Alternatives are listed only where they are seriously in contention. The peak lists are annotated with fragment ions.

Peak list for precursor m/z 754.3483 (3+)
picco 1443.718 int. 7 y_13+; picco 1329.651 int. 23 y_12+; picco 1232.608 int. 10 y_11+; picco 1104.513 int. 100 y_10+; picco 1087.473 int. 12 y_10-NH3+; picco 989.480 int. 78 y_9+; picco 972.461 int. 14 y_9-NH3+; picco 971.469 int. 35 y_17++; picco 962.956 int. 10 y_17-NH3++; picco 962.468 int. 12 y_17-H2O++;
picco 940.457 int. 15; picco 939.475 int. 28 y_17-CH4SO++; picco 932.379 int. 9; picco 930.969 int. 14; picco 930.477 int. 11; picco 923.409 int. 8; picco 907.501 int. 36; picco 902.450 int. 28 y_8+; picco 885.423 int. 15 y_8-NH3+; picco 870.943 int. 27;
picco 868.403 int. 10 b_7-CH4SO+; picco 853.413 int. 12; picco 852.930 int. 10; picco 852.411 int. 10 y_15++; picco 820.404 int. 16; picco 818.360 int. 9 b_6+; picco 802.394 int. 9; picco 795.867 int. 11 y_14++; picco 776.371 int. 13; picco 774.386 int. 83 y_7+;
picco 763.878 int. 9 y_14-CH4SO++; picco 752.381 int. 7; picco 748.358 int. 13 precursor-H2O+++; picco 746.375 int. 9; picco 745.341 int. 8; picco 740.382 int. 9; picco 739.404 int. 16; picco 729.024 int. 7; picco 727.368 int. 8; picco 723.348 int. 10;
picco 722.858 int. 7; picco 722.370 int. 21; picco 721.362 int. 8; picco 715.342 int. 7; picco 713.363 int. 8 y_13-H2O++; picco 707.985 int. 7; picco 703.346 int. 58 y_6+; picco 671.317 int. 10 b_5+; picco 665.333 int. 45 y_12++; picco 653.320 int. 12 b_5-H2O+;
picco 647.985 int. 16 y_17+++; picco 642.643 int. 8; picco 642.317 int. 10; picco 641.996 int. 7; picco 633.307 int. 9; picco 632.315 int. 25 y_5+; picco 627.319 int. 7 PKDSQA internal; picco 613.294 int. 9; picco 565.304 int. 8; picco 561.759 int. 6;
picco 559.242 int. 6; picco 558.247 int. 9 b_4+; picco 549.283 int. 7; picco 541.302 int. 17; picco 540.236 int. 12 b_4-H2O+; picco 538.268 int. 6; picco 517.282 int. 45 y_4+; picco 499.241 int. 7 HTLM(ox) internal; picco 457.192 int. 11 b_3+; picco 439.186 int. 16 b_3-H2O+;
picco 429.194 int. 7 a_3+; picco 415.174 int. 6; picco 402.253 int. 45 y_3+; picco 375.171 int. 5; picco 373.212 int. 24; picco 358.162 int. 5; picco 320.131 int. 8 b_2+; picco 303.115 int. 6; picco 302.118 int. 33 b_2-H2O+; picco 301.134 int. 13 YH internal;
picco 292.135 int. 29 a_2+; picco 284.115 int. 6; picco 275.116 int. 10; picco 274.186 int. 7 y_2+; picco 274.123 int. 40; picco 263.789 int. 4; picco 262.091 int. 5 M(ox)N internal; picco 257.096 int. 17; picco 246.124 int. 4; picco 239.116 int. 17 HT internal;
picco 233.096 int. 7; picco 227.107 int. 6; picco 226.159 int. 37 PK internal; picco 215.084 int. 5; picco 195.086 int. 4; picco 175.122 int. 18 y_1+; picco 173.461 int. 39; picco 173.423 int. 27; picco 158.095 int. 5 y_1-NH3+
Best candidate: (ac)-NYHTLM(ox)NPKDSQAADDQVR (very likely)
Modifications: acetylation on the N-terminus and oxidation on M6 | Theoretical neutral mass: 2260.0179 Da | Mass error: +2.3 ppm | Protein match: Major outer membrane protein (HMPREF0397_1003, D5RCR8) | Location: 114-132 | Protein's organism: Fusobacterium nucleatum | Residues the ladder does not order: N1-Y2

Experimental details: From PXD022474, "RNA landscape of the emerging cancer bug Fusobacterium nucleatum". Organism of origin: Fusobacterium nucleatum subsp. nucleatum ATCC 23726. The sample: strain: ATCC 23726. Protease used: trypsin. The mass spectrometer used was Orbitrap Fusion, with HCD as the fragmentation method.